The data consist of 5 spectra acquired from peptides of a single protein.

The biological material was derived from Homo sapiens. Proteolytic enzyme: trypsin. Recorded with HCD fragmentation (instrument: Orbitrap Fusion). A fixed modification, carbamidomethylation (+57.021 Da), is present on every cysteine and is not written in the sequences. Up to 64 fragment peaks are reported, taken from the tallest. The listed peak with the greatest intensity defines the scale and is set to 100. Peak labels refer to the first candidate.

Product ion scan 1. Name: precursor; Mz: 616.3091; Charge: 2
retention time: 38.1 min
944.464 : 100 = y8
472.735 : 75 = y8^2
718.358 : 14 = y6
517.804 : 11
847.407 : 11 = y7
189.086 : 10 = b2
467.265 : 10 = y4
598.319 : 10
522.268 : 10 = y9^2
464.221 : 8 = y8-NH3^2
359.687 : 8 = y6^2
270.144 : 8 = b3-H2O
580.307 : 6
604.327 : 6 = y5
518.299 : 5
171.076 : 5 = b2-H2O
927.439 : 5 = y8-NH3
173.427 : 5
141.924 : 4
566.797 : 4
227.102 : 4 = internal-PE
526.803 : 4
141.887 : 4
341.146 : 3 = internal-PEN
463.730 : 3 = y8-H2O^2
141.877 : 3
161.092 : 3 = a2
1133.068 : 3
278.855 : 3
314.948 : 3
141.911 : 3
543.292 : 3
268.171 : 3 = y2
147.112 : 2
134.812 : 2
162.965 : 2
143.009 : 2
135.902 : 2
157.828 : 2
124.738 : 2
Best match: TSVPENHAQSR(+6.02)
Posterior probability: 0.99
Could also be: none

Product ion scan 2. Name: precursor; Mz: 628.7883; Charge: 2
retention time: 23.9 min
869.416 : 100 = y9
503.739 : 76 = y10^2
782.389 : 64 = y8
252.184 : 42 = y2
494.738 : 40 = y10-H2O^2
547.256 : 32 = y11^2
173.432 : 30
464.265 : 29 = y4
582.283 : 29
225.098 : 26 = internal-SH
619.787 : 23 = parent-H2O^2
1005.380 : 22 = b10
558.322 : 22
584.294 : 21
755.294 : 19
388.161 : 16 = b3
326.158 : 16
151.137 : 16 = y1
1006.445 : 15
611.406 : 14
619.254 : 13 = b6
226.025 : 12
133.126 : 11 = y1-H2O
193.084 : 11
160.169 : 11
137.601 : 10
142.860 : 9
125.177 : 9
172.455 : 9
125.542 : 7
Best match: YSHSGSSSPDTK(+4.03)
Posterior probability: 0.99
Could also be: none

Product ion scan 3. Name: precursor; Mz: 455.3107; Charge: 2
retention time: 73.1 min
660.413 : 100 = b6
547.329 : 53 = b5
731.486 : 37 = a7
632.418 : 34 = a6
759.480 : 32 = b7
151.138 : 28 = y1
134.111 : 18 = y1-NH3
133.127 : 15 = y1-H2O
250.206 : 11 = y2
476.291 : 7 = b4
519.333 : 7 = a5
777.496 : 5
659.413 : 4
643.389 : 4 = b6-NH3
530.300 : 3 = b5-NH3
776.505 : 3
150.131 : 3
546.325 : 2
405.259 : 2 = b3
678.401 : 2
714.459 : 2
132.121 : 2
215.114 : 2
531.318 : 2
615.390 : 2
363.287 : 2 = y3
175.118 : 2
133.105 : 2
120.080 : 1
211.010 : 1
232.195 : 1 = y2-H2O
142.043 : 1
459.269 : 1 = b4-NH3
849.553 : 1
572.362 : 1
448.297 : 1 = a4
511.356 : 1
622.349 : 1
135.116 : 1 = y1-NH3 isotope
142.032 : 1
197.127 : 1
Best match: R(+6.02)LEAALVK(+4.03)
Posterior probability: 0.98
Could also be: none

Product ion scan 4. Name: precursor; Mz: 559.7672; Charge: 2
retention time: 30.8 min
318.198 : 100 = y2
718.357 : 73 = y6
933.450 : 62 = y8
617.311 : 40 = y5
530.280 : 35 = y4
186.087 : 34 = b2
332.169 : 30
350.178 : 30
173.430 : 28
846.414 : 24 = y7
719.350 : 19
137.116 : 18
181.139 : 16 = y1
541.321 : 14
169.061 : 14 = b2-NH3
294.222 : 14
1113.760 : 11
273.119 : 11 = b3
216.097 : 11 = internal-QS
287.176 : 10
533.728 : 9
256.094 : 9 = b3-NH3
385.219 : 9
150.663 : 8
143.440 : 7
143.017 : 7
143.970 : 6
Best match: GQSQTSPDHR(+6.02)
Posterior probability: 0.99
Could also be: none

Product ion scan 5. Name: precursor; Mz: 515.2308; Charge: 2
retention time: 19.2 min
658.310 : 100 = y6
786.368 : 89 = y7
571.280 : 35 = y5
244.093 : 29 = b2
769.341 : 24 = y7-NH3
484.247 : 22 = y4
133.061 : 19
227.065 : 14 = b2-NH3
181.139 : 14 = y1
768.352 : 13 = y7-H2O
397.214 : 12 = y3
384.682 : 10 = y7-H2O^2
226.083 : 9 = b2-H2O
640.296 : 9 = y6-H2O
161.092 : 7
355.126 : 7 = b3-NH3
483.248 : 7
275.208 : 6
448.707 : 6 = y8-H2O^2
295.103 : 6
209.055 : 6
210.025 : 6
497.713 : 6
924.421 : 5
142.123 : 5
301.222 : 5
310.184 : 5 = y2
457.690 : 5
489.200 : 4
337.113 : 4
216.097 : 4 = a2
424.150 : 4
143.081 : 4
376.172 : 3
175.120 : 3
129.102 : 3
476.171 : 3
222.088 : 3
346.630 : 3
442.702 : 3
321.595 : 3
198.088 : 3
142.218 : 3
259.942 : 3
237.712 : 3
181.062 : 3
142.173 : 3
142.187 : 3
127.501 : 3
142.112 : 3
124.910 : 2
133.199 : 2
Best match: DQQSSSSER(+6.02)
Posterior probability: 0.99
Could also be: none

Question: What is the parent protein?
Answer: Serine/arginine repetitive matrix protein 2 (SRRM2, Q9UQ35).